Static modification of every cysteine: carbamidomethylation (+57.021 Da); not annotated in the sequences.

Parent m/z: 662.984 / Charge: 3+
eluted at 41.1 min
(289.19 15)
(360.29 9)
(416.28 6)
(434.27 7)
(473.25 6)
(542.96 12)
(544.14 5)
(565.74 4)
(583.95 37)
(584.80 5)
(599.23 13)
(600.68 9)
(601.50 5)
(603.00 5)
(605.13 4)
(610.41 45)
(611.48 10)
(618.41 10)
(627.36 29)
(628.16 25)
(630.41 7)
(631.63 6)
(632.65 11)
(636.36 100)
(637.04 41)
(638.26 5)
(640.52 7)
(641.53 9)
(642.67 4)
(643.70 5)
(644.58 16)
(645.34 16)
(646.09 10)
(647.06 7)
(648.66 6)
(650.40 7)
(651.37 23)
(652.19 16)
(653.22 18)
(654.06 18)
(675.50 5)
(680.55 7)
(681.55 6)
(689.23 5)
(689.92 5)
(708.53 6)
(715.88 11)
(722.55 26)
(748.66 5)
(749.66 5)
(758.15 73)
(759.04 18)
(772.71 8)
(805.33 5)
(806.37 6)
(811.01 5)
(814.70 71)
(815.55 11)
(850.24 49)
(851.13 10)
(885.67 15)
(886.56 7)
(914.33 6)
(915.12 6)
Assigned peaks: 416.28 = y3 | 610.41 = y5 | 542.96 = y9++ | 600.68 = y10++ | 722.55 = y12++ | 758.15 = y13++ | 814.70 = y14++ | 850.24 = y15++ | 885.67 = y16++ | 289.19 = b3 | 360.29 = b4 | 473.25 = b5 | 611.48 = y5 13C
Candidate: CGAALADEDHSLHPPLQR - very strong, 99%
PTMs: only the fixed ones

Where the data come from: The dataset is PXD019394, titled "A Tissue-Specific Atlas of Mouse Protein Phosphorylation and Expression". Sample source (organism): Mus musculus. Proteins were digested with trypsin. Spectra were recorded on LTQ Orbitrap using CID fragmentation. Fragment masses are of low resolution, good to about 0.5 m/z.